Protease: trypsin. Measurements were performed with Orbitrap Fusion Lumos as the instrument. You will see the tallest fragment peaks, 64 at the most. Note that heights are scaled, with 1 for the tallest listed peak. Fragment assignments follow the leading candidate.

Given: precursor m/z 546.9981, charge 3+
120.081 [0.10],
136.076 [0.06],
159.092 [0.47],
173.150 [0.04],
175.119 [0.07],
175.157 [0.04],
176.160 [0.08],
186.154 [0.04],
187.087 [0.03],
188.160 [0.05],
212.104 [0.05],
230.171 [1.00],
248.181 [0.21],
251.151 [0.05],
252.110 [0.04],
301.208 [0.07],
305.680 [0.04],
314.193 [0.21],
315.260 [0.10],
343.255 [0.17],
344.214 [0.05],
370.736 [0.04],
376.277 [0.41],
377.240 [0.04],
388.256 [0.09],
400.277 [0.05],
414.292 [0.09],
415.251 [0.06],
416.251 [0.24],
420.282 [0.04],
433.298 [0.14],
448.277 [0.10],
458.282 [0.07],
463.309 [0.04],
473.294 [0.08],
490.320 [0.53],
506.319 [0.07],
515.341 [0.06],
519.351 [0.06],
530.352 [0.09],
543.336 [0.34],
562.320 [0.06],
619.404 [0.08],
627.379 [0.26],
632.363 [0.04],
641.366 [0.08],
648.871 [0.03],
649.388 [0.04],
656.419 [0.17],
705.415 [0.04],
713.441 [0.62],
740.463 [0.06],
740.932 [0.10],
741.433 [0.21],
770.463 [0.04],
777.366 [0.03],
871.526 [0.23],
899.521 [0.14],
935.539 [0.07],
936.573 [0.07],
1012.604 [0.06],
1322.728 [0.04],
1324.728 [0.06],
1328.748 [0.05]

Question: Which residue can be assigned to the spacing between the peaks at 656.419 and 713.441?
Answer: The gap amounts to 57.022; the matching residue is glycine (G) at residue mass 57.021.

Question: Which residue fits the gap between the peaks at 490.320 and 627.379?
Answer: Gap of 137.059 observed, consistent with residue mass 137.059 for histidine (H).

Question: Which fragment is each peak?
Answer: {"y1": 376.277, "y2": 490.320, "y3": 627.379, "y3^2+": 314.193, "y4": 740.463, "y4^2+": 370.736, "y9^2+": 648.871, "b1": 343.255, "b2": 414.292, "b3": 543.336, "b4": 656.419, "b5": 713.441, "b6": 899.521, "b7": 1012.604, "b9^2+": 632.363, "y2-NH3": 473.294, "y3-NH3^2+": 305.680, "a1": 315.260, "a3": 515.341, "a6": 871.526, "internal LH": 251.151, "internal HN": 252.110, "imm(W)": 159.092, "tag ion": 230.171}

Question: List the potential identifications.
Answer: [TMT6plex]-LAELGWLHNK[TMT6plex]
Confidence: 0.99

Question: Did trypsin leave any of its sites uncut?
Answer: None.

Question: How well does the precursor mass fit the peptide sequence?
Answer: The error is +4.0 ppm, given a calculated m/z of 546.9959.

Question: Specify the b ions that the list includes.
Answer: b1, b2, b3, b4, b5, b6, b7 and b9.

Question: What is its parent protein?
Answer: Gamma-tubulin complex component 3 (Tubgcp3, P58854), residues 292 to 301.